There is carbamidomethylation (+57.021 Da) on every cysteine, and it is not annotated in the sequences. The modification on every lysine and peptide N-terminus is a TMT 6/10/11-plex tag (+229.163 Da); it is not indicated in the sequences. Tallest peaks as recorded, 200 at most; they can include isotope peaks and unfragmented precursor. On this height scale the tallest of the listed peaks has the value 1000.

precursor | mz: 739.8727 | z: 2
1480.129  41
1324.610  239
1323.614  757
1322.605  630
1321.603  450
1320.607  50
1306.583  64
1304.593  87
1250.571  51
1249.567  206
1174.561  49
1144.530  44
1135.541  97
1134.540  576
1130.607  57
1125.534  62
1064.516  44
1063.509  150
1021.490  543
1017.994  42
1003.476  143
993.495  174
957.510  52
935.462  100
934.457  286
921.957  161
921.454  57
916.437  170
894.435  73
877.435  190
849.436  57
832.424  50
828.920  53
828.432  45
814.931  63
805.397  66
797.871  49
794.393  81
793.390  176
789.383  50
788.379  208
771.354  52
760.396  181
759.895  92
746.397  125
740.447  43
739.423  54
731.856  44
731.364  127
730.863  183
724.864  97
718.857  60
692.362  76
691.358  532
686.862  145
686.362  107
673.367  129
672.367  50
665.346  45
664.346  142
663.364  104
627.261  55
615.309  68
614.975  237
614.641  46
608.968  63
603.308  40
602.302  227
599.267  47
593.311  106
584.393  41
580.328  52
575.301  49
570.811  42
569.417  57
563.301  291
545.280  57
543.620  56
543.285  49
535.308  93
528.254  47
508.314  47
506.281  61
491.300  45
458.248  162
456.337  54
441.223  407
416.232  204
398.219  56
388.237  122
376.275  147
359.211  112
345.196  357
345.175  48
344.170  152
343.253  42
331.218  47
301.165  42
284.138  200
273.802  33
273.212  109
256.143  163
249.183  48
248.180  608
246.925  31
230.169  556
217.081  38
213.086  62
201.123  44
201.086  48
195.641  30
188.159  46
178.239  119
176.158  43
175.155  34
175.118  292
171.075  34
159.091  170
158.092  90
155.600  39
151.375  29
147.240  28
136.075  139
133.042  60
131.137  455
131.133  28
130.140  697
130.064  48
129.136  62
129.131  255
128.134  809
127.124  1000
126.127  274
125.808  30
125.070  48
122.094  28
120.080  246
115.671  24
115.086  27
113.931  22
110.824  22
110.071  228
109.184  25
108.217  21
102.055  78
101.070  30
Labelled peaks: y1 at 175.118, y3 at 458.248, y4 at 545.280, y5 at 602.302, y6 at 788.379, y7 at 916.437, y8 at 1063.509, y9 at 1134.540, b1 at 345.196, b2 at 416.232, b3 at 563.301, b4 at 691.358, b5 at 877.435, b6 at 934.457, b7 at 1021.490, y1-NH3 at 158.092, y2-NH3 at 344.170, y3-NH3 at 441.223, y4-NH3 at 528.254, y6-NH3 at 771.354, b2-H2O at 398.219, b7-H2O at 1003.476, a2 at 388.237, a3 at 535.308, a4 at 663.364, a5 at 849.436, a7 at 993.495, parent-H2O^2 at 730.863, PW-CO internal at 256.143, PW internal at 284.138, immonium Q at 101.070, immonium F at 120.080, immonium W at 159.091, tag ion at 230.169, reporter ion at 126.127, reporter ion at 127.124, reporter ion at 128.134, reporter ion at 129.131, reporter ion at 129.136, reporter ion at 130.140, reporter ion at 131.133, reporter ion at 131.137, y2-NH3 13C at 345.175, y5 13C at 603.308, b4 13C at 692.362, parent-H2O^2 13C at 731.364, y6 13C at 789.383, b6 13C at 935.462, y8 13C at 1064.516, y9 13C at 1135.541
Possible peptides:
1. DAFQWGSPWR - 99%
Bonds covered: 8 of 9
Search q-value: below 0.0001
Measured neutral mass: 1477.731 Da
Order taken from the database: P8-W9

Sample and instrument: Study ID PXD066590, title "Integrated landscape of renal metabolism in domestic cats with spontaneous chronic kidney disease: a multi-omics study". Taxonomy: Felis catus. Sample conditions: material: kidney cortex. Protein digestion was performed with trypsin. Note that the instrument was Orbitrap Fusion Lumos.